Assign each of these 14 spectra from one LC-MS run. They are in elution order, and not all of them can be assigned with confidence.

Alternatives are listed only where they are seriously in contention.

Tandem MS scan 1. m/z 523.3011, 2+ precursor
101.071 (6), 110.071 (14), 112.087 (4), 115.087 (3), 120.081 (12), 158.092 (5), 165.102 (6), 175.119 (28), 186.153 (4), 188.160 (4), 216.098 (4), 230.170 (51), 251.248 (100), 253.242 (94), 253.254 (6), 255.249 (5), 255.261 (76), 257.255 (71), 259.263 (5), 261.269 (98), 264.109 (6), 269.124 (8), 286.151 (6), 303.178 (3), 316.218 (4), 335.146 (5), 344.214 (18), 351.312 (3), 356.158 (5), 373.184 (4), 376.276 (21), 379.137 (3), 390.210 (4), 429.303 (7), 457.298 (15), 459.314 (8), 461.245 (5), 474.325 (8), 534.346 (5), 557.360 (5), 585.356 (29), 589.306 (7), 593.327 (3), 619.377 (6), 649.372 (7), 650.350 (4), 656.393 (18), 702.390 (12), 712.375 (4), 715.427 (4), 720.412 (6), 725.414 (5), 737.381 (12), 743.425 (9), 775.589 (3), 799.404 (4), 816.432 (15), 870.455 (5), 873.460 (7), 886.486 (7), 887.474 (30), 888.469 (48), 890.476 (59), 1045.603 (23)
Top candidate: (+229.16)-NLQASQR (prob. 90%)
Mods: a TMT 6/10/11-plex tag on the N-terminus | Protein match: Outer dynein arm-docking complex subunit 4 (MGAL_10B020476, A0A8B6DRX3) | Species: Mytilus galloprovincialis
Assigned peaks: 101.071 -> immonium Q; 112.087 -> immonium R-NH3; 158.092 -> y1-NH3; 175.119 -> y1; 230.170 -> intact tag; 286.151 -> y2-NH3; 303.178 -> y2; 316.218 -> a1; 344.214 -> b1; 373.184 -> y3-NH3; 390.210 -> y3; 429.303 -> a2; 457.298 -> b2; 461.245 -> y4; 557.360 -> a3; 585.356 -> b3; 589.306 -> y5; 656.393 -> b4; 702.390 -> y6; 715.427 -> a5; 725.414 -> b5-H2O; 743.425 -> b5; 1045.603 -> precursor

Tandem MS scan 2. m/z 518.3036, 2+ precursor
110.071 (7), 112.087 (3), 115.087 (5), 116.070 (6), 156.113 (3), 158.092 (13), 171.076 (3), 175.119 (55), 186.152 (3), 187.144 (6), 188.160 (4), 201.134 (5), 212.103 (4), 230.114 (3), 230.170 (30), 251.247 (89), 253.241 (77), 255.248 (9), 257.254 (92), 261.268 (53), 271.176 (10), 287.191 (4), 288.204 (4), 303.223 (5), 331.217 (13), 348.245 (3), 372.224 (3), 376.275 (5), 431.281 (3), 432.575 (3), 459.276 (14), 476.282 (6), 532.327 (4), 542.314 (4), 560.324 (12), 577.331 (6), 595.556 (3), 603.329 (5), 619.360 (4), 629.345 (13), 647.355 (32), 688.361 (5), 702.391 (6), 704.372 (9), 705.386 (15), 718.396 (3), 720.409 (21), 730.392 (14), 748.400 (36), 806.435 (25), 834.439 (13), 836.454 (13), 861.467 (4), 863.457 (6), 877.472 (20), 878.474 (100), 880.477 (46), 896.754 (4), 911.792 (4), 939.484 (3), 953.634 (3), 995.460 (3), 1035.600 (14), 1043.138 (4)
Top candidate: (+229.16)-TQTSTLR (prob. 90%)
Mods: a TMT 6/10/11-plex tag on the N-terminus | Protein match: Ig-like domain-containing protein (MGAL_10B006191, A0A8B6BVF8) | Species: Mytilus galloprovincialis
Assigned peaks: 112.087 -> immonium R-NH3; 158.092 -> y1-NH3; 175.119 -> y1; 230.170 -> intact tag; 271.176 -> y2-NH3; 288.204 -> y2; 303.223 -> a1; 331.217 -> b1; 372.224 -> y3-NH3; 431.281 -> a2; 459.276 -> b2; 476.282 -> y4; 532.327 -> a3; 542.314 -> b3-H2O; 560.324 -> b3; 577.331 -> y5; 619.360 -> a4; 629.345 -> b4-H2O; 647.355 -> b4; 688.361 -> y6-NH3; 705.386 -> y6; 720.409 -> a5; 730.392 -> b5-H2O; 748.400 -> b5; 1035.600 -> precursor

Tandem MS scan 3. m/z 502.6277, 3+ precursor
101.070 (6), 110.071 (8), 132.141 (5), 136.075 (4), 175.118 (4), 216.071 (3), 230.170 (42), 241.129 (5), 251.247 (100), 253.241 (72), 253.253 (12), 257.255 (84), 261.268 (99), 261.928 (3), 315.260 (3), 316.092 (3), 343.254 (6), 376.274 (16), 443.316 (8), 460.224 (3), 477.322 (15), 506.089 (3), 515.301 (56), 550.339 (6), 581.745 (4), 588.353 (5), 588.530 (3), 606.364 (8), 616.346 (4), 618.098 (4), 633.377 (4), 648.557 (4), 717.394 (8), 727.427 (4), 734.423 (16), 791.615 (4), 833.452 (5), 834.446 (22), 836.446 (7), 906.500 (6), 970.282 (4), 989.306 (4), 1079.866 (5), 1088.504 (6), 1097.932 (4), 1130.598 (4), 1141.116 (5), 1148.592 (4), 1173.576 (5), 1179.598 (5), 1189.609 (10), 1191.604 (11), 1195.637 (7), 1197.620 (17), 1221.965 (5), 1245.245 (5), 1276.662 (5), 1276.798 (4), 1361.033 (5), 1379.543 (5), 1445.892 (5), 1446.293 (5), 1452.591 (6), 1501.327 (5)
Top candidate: (+229.16)-LGDTRQETK(+229.16) (prob. 98%)
Mods: a TMT 6/10/11-plex tag on the N-terminus and a TMT 6/10/11-plex tag on K9
Assigned peaks: 101.070 -> immonium Q; 230.170 -> intact tag; 315.260 -> a1; 343.254 -> b1; 376.274 -> y1; 477.322 -> y2; 515.301 -> b3; 588.353 -> y3-H2O; 606.364 -> y3; 616.346 -> b4; 717.394 -> y4-NH3; 734.423 -> y4; 1130.598 -> b8

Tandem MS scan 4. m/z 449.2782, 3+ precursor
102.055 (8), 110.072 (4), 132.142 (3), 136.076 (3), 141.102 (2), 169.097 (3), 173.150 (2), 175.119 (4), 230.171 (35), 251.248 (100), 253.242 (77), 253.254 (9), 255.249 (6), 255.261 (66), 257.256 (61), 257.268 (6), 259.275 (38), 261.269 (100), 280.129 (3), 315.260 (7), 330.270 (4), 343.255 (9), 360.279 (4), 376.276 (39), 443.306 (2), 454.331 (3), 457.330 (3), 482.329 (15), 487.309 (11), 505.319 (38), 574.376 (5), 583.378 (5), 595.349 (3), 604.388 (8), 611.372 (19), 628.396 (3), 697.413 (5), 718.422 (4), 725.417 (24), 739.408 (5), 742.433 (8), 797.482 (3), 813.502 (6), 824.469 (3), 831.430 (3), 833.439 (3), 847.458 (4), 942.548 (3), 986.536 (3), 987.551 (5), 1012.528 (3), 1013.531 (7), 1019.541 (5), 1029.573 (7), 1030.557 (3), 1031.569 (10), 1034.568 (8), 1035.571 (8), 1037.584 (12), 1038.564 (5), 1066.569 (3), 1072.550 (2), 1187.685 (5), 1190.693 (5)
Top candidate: (+229.16)-IRENVEK(+229.16) (prob. 95%)
Mods: a TMT 6/10/11-plex tag on the N-terminus and a TMT 6/10/11-plex tag on K7
Assigned peaks: 102.055 -> immonium E; 230.171 -> intact tag; 315.260 -> a1; 343.255 -> b1; 376.276 -> y1; 482.329 -> b2-NH3; 487.309 -> y2-H2O; 505.319 -> y2; 604.388 -> y3; 611.372 -> b3-NH3; 628.396 -> b3; 718.422 -> y4; 725.417 -> b4-NH3; 742.433 -> b4; 824.469 -> b5-NH3; 847.458 -> y5; 986.536 -> y6-NH3

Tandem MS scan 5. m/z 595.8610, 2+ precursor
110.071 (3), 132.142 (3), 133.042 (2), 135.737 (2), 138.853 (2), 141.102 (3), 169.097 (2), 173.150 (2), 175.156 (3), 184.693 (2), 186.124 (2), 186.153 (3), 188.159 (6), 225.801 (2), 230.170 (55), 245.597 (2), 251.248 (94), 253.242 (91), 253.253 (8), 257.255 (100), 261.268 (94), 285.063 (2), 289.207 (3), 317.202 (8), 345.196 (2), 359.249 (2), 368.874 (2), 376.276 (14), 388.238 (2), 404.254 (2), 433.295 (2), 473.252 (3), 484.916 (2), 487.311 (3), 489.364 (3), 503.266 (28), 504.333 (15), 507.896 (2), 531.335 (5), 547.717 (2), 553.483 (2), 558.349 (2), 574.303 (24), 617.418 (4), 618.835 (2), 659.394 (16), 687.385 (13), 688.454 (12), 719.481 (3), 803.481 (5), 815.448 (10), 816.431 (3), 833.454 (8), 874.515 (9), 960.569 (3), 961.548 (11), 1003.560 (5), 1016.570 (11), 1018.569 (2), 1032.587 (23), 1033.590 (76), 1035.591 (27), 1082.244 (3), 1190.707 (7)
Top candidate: (+229.16)-SADAIQK(+229.16) (prob. 95%)
Mods: a TMT 6/10/11-plex tag on the N-terminus and a TMT 6/10/11-plex tag on K7
Assigned peaks: 230.170 -> intact tag; 289.207 -> a1; 317.202 -> b1; 359.249 -> y1-NH3; 376.276 -> y1; 388.238 -> b2; 487.311 -> y2-NH3; 503.266 -> b3; 504.333 -> y2; 574.303 -> b4; 617.418 -> y3; 659.394 -> a5; 687.385 -> b5; 688.454 -> y4; 803.481 -> y5; 815.448 -> b6; 874.515 -> y6; 1190.707 -> precursor

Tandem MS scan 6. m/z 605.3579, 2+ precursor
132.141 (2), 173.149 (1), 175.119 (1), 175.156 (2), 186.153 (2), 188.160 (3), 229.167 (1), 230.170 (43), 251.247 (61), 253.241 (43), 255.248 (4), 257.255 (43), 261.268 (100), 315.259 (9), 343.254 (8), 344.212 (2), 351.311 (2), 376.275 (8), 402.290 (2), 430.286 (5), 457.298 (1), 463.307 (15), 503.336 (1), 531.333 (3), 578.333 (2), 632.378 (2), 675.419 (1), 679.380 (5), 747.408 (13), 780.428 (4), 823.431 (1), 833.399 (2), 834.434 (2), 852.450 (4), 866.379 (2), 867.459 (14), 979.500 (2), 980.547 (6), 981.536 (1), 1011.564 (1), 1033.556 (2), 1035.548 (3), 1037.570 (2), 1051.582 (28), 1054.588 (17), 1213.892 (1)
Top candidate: (+229.16)-LSTTDSK(+229.16) (prob. 35%); else (+229.16)-LSTDTSK(+229.16) (prob. 25%)
Assigned peaks (best match): 230.170 -> intact tag; 315.259 -> a1; 343.254 -> b1; 376.275 -> y1; 402.290 -> a2; 430.286 -> b2; 463.307 -> y2; 503.336 -> a3; 531.333 -> b3; 578.333 -> y3; 632.378 -> b4; 679.380 -> y4; 747.408 -> b5; 780.428 -> y5; 834.434 -> b6; 867.459 -> y6

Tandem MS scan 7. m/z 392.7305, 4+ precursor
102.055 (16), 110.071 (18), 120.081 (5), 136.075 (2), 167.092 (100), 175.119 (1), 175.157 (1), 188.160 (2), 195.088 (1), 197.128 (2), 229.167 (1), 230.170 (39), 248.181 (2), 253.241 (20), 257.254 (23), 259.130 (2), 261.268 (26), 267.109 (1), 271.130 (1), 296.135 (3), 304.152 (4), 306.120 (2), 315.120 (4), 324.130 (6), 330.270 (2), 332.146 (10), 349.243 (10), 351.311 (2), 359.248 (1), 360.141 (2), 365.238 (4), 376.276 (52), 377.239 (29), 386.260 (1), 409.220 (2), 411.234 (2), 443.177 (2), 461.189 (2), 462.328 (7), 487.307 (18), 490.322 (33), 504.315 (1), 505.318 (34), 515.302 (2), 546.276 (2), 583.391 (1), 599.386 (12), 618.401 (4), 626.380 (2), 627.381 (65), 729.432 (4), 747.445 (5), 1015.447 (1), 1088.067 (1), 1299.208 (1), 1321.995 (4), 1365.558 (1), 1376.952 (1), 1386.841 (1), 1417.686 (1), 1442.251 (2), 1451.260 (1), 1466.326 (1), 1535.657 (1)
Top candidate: (+229.16)-FLHPANGPEK(+229.16) (prob. 70%)
Assigned peaks: 102.055 -> immonium E; 110.071 -> immonium H; 120.081 -> immonium F; 230.170 -> intact tag; 349.243 -> a1; 359.248 -> y1-NH3; 376.276 -> y1; 377.239 -> b1; 462.328 -> a2; 487.307 -> y2-H2O; 490.322 -> b2; 505.318 -> y2; 599.386 -> a3; 627.381 -> b3

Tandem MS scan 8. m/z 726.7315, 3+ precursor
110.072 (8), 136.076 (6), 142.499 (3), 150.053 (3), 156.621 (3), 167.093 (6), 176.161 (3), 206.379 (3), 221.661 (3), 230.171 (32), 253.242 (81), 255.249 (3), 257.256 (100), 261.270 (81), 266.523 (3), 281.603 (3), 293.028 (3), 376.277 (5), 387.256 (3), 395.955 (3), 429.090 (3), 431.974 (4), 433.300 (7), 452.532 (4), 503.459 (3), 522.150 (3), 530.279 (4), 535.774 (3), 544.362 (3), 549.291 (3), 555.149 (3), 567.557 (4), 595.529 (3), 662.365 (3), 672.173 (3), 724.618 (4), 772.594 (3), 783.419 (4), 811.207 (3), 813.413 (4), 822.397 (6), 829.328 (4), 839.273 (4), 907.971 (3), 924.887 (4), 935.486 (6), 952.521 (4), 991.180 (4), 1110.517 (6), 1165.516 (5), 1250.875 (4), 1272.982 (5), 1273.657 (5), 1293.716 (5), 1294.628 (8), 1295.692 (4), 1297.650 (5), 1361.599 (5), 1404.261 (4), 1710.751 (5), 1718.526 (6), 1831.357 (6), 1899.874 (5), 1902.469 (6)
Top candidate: (+229.16)-GQDK(+229.16)QDIIC(+57.02)NDGK(+229.16) (prob. 85%)
Mods: a TMT 6/10/11-plex tag on the N-terminus, a TMT 6/10/11-plex tag on K4, carbamidomethylation on C9 and a TMT 6/10/11-plex tag on K13 | Protein match: Uncharacterized protein (MGAL_10B089317, A0A8B6GUJ5) | Species: Mytilus galloprovincialis
Assigned peaks: 230.171 -> intact tag; 376.277 -> y1; 387.256 -> a2; 433.300 -> y2; 530.279 -> b3; 662.365 -> y4; 822.397 -> y5; 935.486 -> y6; 1273.657 -> y9-H2O

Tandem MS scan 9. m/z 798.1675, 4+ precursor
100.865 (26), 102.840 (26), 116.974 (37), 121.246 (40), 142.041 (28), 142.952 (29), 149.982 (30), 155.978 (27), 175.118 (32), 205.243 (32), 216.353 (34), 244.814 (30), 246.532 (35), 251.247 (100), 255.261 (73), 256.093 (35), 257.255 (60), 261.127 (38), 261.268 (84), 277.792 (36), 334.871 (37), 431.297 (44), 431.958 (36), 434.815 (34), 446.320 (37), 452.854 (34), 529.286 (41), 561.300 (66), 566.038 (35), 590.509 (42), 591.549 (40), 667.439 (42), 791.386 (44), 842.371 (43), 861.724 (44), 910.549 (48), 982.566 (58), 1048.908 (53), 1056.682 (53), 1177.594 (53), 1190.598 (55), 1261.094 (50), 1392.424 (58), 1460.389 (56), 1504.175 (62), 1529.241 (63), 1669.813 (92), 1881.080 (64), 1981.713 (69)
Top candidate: no confident match

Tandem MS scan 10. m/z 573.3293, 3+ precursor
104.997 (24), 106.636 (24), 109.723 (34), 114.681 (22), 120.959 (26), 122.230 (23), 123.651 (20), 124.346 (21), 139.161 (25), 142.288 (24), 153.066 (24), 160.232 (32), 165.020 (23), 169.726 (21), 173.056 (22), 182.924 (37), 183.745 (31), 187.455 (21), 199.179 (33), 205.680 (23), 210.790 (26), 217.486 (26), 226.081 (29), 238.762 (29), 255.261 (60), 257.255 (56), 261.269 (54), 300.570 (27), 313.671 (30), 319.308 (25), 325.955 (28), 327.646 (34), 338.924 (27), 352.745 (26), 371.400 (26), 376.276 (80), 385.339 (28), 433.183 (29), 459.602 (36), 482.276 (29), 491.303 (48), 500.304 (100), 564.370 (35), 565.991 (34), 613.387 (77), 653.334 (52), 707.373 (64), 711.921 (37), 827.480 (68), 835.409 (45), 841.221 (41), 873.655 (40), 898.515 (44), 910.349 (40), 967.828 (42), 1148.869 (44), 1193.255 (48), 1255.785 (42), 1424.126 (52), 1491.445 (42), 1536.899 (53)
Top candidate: (+229.16)-AQAIVDAISEDK(+229.16) (prob. 95%)
Mods: a TMT 6/10/11-plex tag on the N-terminus and a TMT 6/10/11-plex tag on K12 | Protein match: Dynein heavy chain, axonemal (MGAL_10B085544, A0A8B6FT09) | Species: Mytilus galloprovincialis
Assigned peaks: 376.276 -> y1; 491.303 -> y2; 500.304 -> b3; 613.387 -> b4; 707.373 -> y4; 827.480 -> b6; 898.515 -> b7

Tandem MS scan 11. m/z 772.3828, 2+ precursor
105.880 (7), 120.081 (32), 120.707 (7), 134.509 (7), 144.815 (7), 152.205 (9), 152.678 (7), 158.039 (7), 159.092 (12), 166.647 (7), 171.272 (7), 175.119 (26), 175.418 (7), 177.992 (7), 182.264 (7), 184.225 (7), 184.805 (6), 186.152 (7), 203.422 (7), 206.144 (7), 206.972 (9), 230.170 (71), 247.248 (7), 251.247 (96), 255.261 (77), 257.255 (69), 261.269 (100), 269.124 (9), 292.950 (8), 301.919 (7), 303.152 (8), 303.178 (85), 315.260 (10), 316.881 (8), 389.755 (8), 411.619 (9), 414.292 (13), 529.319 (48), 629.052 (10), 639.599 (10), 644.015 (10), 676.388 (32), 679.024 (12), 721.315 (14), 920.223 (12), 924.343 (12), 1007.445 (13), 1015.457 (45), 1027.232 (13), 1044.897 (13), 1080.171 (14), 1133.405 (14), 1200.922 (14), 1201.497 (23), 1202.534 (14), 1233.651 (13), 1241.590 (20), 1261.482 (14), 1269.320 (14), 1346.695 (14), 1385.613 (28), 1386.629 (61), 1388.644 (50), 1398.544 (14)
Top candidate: (+229.16)-LADFFSSEDQR (prob. 90%)
Mods: a TMT 6/10/11-plex tag on the N-terminus | Protein match: CAP-Gly domain-containing protein (MGAL_10B088758, A0A8B6E8G8) | Species: Mytilus galloprovincialis
Assigned peaks: 120.081 -> immonium F; 175.119 -> y1; 230.170 -> intact tag; 303.178 -> y2; 315.260 -> a1; 414.292 -> b2; 529.319 -> b3; 676.388 -> b4; 721.315 -> y6; 1015.457 -> y8; 1241.590 -> b9

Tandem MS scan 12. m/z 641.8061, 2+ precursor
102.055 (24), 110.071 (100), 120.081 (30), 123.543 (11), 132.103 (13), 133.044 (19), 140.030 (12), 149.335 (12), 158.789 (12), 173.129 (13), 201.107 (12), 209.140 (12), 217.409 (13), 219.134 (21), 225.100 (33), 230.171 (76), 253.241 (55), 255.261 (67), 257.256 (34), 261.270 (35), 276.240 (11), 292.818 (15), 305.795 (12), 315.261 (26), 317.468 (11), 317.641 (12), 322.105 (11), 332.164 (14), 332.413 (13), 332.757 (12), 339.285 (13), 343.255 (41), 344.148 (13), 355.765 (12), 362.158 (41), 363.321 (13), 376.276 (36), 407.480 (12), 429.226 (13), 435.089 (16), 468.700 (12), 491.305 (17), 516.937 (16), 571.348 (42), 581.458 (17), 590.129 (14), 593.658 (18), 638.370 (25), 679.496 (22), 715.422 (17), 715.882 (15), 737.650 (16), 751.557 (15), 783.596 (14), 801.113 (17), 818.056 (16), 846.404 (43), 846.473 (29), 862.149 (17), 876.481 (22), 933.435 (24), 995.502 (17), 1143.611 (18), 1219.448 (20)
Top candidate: (+229.16)-IPMC(+57.02)DSMSL (prob. 80%)
Assigned peaks: 132.103 -> y1; 133.044 -> immonium C(cam); 219.134 -> y2; 230.171 -> intact tag; 315.261 -> a1; 332.164 -> y3-H2O; 343.255 -> b1; 571.348 -> b3; 846.404 -> b5; 933.435 -> b6

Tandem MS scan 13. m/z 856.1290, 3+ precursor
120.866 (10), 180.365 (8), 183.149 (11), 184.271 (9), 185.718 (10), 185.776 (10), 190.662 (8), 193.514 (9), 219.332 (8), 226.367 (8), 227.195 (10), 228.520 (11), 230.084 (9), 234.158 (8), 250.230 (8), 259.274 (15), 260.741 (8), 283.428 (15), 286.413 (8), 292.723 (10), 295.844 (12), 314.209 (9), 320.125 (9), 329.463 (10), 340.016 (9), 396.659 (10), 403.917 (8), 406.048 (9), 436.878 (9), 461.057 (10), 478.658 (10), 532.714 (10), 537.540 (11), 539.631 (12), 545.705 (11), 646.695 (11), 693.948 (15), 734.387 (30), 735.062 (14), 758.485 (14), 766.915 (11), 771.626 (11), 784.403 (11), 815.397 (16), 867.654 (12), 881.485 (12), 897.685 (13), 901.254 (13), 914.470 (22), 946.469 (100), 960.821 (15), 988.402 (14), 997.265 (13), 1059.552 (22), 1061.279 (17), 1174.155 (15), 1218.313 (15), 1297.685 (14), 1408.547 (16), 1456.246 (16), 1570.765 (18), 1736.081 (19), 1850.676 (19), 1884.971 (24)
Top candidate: (+229.16)-FELDPDIPLQAALVHTAETTR (prob. 90%)
Mods: a TMT 6/10/11-plex tag on the N-terminus | Protein match: Dynein heavy chain, axonemal (MGAL_10B018576, A0A8B6FGA8) | Species: Mytilus galloprovincialis
Assigned peaks: 734.387 -> b4; 815.397 -> y7; 914.470 -> y8; 946.469 -> b6; 1059.552 -> b7; 1297.685 -> y12

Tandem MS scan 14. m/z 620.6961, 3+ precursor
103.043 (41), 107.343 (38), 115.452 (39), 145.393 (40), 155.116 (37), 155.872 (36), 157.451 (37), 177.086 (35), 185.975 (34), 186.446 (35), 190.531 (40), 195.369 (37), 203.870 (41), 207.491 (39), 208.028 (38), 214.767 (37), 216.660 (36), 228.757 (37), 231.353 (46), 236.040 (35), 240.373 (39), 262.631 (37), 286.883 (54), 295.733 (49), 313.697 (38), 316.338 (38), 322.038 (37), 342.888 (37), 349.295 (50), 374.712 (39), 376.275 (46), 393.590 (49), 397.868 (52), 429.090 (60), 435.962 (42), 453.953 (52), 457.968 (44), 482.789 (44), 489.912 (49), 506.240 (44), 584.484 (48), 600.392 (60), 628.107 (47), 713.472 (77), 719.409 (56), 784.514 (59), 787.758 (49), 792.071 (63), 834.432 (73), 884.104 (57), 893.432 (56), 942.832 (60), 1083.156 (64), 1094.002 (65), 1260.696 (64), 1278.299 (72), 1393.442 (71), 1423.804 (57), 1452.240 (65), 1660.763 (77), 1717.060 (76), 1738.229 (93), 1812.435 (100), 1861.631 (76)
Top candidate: (+229.16)-LASVIAEIDEDVK(+229.16) (prob. 70%)
Assigned peaks: 376.275 -> y1; 600.392 -> b4; 713.472 -> b5; 719.409 -> y4; 784.514 -> b6; 834.432 -> y5; 1260.696 -> y9

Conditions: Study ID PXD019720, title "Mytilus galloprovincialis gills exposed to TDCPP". Taxonomy: Mytilus galloprovincialis. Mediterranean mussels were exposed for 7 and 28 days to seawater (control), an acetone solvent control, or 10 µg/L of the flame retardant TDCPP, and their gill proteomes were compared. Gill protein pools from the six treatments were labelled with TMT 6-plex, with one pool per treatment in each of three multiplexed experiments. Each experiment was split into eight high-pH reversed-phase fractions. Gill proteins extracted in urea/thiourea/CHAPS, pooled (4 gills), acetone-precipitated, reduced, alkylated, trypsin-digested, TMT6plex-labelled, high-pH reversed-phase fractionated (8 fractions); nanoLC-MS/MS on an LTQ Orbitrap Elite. Sample conditions: run type: fraction series; material: gills; mixed conditions: control, solvent control (acetone) and TDCPP 10 µg/L at 7 and 28 days; extract: high pH reversed-phase peptide fraction; fraction: fraction 4. Protein digestion was performed with trypsin. MS used: LTQ Orbitrap Elite.